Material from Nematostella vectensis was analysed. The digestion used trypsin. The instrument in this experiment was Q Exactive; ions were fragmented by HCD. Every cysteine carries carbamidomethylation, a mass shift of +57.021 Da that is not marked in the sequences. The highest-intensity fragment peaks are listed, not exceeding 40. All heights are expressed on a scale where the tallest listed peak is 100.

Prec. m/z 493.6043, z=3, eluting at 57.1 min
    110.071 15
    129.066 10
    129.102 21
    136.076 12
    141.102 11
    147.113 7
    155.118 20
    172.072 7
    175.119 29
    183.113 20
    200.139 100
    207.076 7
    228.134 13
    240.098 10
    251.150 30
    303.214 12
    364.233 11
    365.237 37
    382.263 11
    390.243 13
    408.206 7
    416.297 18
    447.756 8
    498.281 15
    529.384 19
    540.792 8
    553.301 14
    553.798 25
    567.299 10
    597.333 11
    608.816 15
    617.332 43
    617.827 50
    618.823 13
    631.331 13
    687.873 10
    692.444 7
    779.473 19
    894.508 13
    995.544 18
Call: NIQQTDSYLLKR
Confidence: 99%
Other possibilities: n/a
Mods: none | Mass error: +1.5 ppm | Explained intensity: 58% | Backbone bonds with an ion: 9 of 11 | Protein: Sodium/potassium-transporting ATPase subunit beta (NEMVEDRAFT_v1g237547, A7SVE8) | Residues: 269-280 | Taxon: Nematostella vectensis | Precursor neutral mass: 1477.791 Da
Peak assignments: a2 = 200.139, y10-NH3²⁺ = 617.827, y10-H2O²⁺ = 617.332, y1 = 175.119, y9-NH3²⁺ = 553.798, y6 = 779.473, y4 = 529.384, y3 = 416.297, y8 = 995.544, y8²⁺ = 498.281, y9-H2O²⁺ = 553.301, y7 = 894.508, b2 = 228.134, y6²⁺ = 390.243, y2 = 303.214, Imm-Y = 136.076, y7²⁺ = 447.756, y5 = 692.444